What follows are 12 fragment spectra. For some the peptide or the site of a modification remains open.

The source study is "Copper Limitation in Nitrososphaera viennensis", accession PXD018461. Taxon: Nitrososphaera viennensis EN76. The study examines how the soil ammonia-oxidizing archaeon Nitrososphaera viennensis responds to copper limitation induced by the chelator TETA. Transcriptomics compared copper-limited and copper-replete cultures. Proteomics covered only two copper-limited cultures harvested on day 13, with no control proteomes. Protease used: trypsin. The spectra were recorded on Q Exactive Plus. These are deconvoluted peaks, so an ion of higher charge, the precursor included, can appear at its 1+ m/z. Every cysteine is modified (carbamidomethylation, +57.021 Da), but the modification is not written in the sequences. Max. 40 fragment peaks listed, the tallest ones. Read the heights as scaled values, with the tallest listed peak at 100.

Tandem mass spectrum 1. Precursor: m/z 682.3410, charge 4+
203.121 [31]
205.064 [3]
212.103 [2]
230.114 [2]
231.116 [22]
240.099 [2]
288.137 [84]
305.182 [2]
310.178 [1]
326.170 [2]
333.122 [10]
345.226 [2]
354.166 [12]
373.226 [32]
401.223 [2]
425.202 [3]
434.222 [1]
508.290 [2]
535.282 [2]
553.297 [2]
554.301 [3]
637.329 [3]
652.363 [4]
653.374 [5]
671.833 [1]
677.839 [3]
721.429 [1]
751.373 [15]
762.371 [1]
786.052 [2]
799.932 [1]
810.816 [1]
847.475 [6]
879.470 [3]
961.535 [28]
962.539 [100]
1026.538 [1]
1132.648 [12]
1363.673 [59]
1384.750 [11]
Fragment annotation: 345.226 is y3, 508.290 is y4, 637.329 is y5, 751.373 is y6, 879.470 is y7, 762.371 is y19^3+, 786.052 is y20^3+, 1026.538 is b9, 240.099 is b2-18, 354.166 is b3-17, 425.202 is b4-17, 553.297 is b10-18^2+, 230.114 is a2, 677.839 is precursor-18^4+, 1363.673 is precursor^2+
Putative peptide: QELAVISREPFDEGEFKNEYGIR
Probability: 0.90

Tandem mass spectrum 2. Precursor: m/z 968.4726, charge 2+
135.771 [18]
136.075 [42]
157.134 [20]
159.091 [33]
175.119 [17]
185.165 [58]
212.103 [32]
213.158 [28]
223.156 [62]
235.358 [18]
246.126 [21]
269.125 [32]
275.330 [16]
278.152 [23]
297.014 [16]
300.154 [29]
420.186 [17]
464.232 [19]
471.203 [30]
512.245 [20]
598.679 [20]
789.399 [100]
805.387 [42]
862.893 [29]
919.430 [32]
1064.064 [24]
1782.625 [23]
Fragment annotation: 278.152 is y2, 464.232 is y3, 789.399 is y6, 213.158 is b2, 919.430 is b8, 185.165 is a2, 212.103 is int. PN, 269.125 is int. PNG, 136.075 is imm. Y, 159.091 is imm. W
Putative peptide: VLPNGM(+15.99)YQDIPIDWMK
Probability: 0.90

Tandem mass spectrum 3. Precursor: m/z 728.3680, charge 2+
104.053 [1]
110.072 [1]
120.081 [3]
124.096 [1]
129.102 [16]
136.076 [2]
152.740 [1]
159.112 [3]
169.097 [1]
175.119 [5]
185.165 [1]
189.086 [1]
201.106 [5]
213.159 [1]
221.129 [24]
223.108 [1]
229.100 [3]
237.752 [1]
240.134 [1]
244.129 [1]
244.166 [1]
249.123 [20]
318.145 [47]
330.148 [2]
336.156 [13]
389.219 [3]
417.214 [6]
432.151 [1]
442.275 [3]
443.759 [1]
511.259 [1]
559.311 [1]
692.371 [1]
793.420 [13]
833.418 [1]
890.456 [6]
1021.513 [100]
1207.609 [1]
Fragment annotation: 175.119 is y1, 442.275 is y4, 692.371 is y6, 793.420 is y7, 1021.513 is y9, 511.259 is y9^2+, 1207.609 is y11, 249.123 is b2, 336.156 is b3, 318.145 is b3-18, 417.214 is b4-18, 221.129 is a2, 169.097 is int. PA, 189.086 is int. TS, 201.106 is int. PM-28, 229.100 is int. PM, 330.148 is int. PMT, 104.053 is imm. M, 120.081 is imm. F, 136.076 is imm. Y
Putative peptide: TFSVPMTSYPAVR
Probability: 0.99

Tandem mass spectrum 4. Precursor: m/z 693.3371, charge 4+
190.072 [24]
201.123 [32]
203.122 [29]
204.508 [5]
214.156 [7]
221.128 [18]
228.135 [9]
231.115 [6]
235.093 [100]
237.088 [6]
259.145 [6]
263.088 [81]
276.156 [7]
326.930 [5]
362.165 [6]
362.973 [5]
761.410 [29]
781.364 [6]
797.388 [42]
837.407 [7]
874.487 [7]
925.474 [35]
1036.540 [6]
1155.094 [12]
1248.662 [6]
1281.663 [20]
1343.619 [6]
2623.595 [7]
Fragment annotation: 276.156 is y2, 797.388 is y6, 925.474 is y7, 1281.663 is y10, 263.088 is b2, 235.093 is a2, 201.123 is int. VT, 203.122 is int. MV-28, 228.135 is int. NL, 231.115 is int. MV
Putative peptide: MMVTFKDFNEFVDLQKYMNLEK
Probability: 0.60

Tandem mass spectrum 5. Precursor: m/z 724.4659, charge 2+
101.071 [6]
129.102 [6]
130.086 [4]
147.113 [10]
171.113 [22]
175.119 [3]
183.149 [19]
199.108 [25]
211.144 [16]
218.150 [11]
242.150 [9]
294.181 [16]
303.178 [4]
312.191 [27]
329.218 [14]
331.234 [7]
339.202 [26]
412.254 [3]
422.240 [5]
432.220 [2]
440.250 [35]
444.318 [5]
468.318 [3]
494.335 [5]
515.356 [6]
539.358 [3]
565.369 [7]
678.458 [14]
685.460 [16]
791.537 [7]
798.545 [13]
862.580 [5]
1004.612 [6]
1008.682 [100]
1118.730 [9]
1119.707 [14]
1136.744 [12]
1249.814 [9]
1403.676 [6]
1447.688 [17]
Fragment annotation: 147.113 is y1, 218.150 is y2, 331.234 is y3, 444.318 is y4, 515.356 is y5, 685.460 is y7, 798.545 is y8, 1008.682 is y10, 1136.744 is y11, 1249.814 is y12, 199.108 is b2, 312.191 is b3, 440.250 is b4, 1004.612 is b10, 129.102 is y1-18, 130.086 is y1-17, 1119.707 is y11-17, 294.181 is b3-18, 422.240 is b4-18, 171.113 is a2, 412.254 is a4, 183.149 is int. PI-28, 211.144 is int. PI, 242.150 is int. IQ, 339.202 is int. PIQ, 494.335 is int. PILGL, 565.369 is int. PILGLA, 101.071 is imm. Q
Putative peptide: TPIQPILGLALLAK
Probability: 0.99

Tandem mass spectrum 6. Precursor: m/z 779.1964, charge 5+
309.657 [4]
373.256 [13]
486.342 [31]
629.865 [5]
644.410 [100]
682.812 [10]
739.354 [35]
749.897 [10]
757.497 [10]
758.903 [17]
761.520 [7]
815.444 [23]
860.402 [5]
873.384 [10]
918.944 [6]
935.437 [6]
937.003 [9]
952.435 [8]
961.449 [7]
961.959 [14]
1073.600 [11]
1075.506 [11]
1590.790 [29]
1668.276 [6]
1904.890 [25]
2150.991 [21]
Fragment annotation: 373.256 is y3, 486.342 is y4, 644.410 is y6, 757.497 is y7, 1073.600 is y10, 629.865 is y12^2+, 758.903 is y14^2+, 815.444 is y15^2+, 682.812 is b12^2+, 739.354 is b13^2+, 1590.790 is b14, 961.449 is b17^2+, 1075.506 is b19^2+, 749.897 is y14-18^2+, 952.435 is b17-18^2+
Putative peptide: GNLHGFDQHMNLLLEDSVEILEEGKSNDLGTIVVR
Probability: 0.90

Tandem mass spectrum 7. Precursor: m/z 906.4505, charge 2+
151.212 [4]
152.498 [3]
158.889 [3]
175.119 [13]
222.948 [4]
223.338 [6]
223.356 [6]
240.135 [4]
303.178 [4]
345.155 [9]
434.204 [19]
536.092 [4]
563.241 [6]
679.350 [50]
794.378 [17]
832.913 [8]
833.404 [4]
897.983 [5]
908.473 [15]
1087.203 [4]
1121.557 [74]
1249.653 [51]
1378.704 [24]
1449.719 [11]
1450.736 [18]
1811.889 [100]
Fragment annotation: 175.119 is y1, 303.178 is y2, 679.350 is y6, 794.378 is y7, 1121.557 is y10, 1249.653 is y11, 1378.704 is y12, 1449.719 is y13, 832.913 is y15^2+, 434.204 is b4, 563.241 is b5, 345.155 is b3-18, 1811.889 is precursor
Putative peptide: FSQAEKDVIDSAAFQR
Probability: 0.99

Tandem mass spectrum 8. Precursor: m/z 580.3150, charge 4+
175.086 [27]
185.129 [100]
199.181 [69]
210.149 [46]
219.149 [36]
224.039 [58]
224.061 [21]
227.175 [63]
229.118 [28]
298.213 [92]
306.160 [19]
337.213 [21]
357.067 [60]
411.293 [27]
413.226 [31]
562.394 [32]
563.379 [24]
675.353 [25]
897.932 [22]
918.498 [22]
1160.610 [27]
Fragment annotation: 413.226 is y3, 675.353 is y5, 1160.610 is y9, 897.932 is y15^2+, 185.129 is b2, 298.213 is b3, 411.293 is b4
Putative peptide: IALLLDEGSFVEIDKYVTHR
Probability: 0.90

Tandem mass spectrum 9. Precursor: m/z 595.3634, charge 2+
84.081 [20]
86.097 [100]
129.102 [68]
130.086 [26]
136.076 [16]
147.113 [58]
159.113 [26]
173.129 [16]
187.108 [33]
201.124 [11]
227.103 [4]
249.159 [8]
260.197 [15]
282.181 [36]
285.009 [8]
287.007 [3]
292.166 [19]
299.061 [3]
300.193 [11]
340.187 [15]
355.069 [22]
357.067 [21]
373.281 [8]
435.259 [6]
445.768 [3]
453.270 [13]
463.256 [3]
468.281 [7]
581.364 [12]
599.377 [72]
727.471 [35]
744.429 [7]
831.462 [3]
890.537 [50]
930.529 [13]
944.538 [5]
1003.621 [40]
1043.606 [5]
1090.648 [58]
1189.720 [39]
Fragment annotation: 147.113 is y1, 260.197 is y2, 373.281 is y3, 599.377 is y5, 727.471 is y6, 890.537 is y7, 445.768 is y7^2+, 1003.621 is y8, 1090.648 is y9, 187.108 is b2, 300.193 is b3, 463.256 is b4, 930.529 is b8, 1043.606 is b9, 129.102 is y1-18, 130.086 is y1-17, 581.364 is y5-18, 282.181 is b3-18, 159.113 is a2, 435.259 is a4, 1189.720 is precursor, 173.129 is int. SL-28, 201.124 is int. SL, 227.103 is int. PE, 292.166 is int. YK, 340.187 is int. PEL, 453.270 is int. PELL, 468.281 is int. KPEL, 84.081 is imm. K-17, 86.097 is imm. L/I, 136.076 is imm. Y
Putative peptide: VSLYKPELLK
Probability: 0.99

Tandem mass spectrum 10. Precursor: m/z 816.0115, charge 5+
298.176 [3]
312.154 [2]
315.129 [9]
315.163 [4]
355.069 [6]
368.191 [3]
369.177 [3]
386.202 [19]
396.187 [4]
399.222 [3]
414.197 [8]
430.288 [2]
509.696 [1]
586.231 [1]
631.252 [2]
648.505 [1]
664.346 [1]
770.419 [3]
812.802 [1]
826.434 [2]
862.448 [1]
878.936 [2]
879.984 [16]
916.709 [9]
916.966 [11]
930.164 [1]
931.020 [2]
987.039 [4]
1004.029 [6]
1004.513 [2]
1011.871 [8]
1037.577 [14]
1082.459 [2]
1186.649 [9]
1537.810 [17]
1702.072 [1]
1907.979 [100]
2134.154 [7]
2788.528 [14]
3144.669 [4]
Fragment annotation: 430.288 is y3, 664.346 is y11^2+, 1537.810 is y13, 862.448 is y14^2+, 1907.979 is y16, 1004.029 is y17^2+, 2788.528 is y25, 315.129 is b4, 414.197 is b5, 631.252 is b7, 396.187 is b5-18, 386.202 is a5
Putative peptide: AGEGVGCGNEIEDAIKNGAVKVPSWPLYYALNTGDVRR
Probability: 0.90

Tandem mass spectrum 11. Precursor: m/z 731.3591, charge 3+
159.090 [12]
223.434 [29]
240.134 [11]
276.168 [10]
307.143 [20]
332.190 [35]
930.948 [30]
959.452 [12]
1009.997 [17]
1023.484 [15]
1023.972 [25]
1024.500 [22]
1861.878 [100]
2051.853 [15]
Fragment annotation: 332.190 is y3, 930.948 is b15^2+, 959.452 is b16^2+, 1023.484 is b17^2+, 240.134 is b3-18, 1024.500 is b9-17, 159.090 is imm. W
Putative peptide: ASVSRPQEWFNRTWDGQK
Probability: 0.60

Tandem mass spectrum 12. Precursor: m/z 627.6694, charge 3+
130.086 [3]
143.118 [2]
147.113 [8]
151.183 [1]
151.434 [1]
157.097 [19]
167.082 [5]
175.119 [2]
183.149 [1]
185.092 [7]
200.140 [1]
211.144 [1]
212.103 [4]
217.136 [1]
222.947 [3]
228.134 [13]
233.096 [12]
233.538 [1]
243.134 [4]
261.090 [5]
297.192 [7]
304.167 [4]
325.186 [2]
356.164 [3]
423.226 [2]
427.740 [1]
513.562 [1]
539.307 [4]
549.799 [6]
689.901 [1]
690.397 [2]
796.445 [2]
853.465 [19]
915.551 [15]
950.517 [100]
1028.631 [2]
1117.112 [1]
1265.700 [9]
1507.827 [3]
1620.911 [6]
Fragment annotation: 147.113 is y1, 423.226 is y3, 1265.700 is y10, 689.901 is y11^2+, 1507.827 is y12, 1620.911 is y13, 261.090 is b2, 130.086 is y1-17, 356.164 is b3-18, 233.096 is a2
Putative peptide: EMIELPLRHPEIFEK
Probability: 0.90